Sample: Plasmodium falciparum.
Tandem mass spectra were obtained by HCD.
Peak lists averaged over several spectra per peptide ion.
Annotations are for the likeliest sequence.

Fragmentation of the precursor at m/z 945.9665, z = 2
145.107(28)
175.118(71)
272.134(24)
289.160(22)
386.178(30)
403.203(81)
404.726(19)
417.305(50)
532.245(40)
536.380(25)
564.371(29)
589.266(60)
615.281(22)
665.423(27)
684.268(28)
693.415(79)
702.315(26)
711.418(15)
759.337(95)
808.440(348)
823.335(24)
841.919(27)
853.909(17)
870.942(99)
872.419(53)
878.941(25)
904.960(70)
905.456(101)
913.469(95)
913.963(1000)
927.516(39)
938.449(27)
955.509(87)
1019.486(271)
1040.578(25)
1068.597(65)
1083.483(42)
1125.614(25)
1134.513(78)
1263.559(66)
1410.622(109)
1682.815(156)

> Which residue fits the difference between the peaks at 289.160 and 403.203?
The distance between the peaks is 114.043, which fits the residue mass of asparagine (N), 114.043.

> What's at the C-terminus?
Arginine, i.e. R.

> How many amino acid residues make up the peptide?
Number of residues: 13.

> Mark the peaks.
175.118 y1 +R | 289.160 y2 +N | 403.203 y3 +N | 532.245 y4 +E | 823.335 y7 +GSM(ox) | 1083.483 y9 +FL | 417.305 b1 +(itraq4)-K(itraq4) | 564.371 b2 +F | 693.415 b3 +E | 808.440 b4 +D | 955.509 b5 +F | 1068.597 b6 +L | 1125.614 b7 +G | 272.134 y2-NH3 | 386.178 y3-NH3 | 615.281 y5-CH4SO | 702.315 y6-CH4SO | 759.337 y7-CH4SO | 872.419 y8-CH4SO | 1019.486 y9-CH4SO | 1134.513 y10-CH4SO | 1263.559 y11-CH4SO | 1410.622 y12-CH4SO | 536.380 a2 | 665.423 a3 | 927.516 a5 | 913.963 parent-CH4SO^2 | 145.107 tag ion

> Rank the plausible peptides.
(itraq4)-K(itraq4)FEDFLGSM(ox)ENNR (confidence 99%)

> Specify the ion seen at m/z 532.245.
m/z 532.245 is y4: the last 4 residues (ENNR), charge 1+.